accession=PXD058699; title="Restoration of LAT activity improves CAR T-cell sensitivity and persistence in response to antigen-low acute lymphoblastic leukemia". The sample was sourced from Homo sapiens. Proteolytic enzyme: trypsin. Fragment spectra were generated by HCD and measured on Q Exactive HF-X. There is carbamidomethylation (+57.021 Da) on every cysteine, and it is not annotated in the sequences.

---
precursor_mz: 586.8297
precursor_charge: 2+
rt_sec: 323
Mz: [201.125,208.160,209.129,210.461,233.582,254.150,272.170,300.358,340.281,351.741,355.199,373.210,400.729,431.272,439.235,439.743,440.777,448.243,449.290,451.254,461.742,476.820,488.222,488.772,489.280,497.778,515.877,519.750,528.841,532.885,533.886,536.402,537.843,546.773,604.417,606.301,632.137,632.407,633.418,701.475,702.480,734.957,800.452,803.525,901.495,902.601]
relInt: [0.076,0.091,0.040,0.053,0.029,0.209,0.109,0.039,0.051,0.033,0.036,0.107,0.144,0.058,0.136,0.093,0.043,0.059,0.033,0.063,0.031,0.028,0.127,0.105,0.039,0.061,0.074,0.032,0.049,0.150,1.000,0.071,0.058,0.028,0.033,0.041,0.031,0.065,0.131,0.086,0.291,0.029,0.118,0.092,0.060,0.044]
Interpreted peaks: 208.160 y2; 340.281 y3; 536.402 y5; 800.452 y7; 400.729 y7(2+); 901.495 y8; 451.254 y8(2+); 373.210 b4; 702.480 y7-98; 351.741 y7-98(2+); 803.525 y8-98; 902.601 y9-98; 254.150 b3-18; 355.199 b4-18; 537.843 p-98(2+)
Putative peptide: ATVTPS[+79.9663]PVK[+4.0251]GK[+4.0251]
ID confidence: 99%
Elemental formula: C48H78[2H]8N13O18P
Precursor error: -0.4 ppm
Cleavages seen: 5 of 10
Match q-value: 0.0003
Protein match: Nuclear ubiquitous casein and cyclin-dependent kinase substrate 1 (NUCKS1, Q9H1E3)
Precursor neutral mass: 1171.645 Da